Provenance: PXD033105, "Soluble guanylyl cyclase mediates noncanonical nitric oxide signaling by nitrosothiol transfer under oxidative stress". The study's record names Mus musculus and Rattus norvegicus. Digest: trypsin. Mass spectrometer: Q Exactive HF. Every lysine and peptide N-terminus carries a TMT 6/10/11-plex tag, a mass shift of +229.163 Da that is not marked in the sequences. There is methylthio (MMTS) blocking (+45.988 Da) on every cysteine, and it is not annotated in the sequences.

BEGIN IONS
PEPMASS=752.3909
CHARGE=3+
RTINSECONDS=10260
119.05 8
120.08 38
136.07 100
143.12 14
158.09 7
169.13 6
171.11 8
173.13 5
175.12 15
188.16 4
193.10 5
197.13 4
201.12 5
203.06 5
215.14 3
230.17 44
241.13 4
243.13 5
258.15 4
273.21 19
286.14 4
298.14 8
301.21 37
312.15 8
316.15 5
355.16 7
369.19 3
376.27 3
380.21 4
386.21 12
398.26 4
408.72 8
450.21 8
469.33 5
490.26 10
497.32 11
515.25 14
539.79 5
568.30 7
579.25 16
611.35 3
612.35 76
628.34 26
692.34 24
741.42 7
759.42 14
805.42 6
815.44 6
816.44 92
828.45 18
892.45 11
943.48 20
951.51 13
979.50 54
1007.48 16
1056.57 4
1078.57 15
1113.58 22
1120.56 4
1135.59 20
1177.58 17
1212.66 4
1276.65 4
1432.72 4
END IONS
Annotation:
120.08,imm. F
136.07,imm. Y
143.12,internal GI-CO
158.09,y1-NH3
169.13,internal PV-CO
171.11,internal GI
173.13,internal SI-CO
175.12,y1
197.13,internal PV
201.12,internal SI
203.06,internal DS
215.14,internal LE-CO
230.17,intact tag
243.13,internal LE
258.15,y2-CH4SO
273.21,a1
286.14,internal GID
298.14,internal IDS-H2O
301.21,b1
312.15,internal PVD
316.15,internal IDS
386.21,y3-CH4SO
398.26,b2
450.21,y3
469.33,a3
497.32,b3
515.25,y4-CH4SO
579.25,y4
612.35,b4
628.34,y5-CH4SO
692.34,y5
741.42,y6-CH4SO
759.42,b5
805.42,y6
816.44,b6
828.45,y7-CH4SO
892.45,y7
943.48,y8-CH4SO
951.51,a7
979.50,b7
1007.48,y8
1056.57,y9-CH4SO
1078.57,b8
1113.58,y10-CH4SO
1120.56,y9
1135.59,b9
1177.58,y10
1212.66,y11-CH4SO
1276.65,y11
1432.72,b12-H2O
Peptide: APVDFGYVGIDSILEQM(ox)R, confident, 99%
Formula: C98[13C]4H160N23[15N]O31S | Monoisotopic mass: 2254.1507 Da | Precursor error: +0.1 ppm | Explained intensity: 92% | Bonds covered: 16 of 17 | Order not shown by the fragments: Q16-M17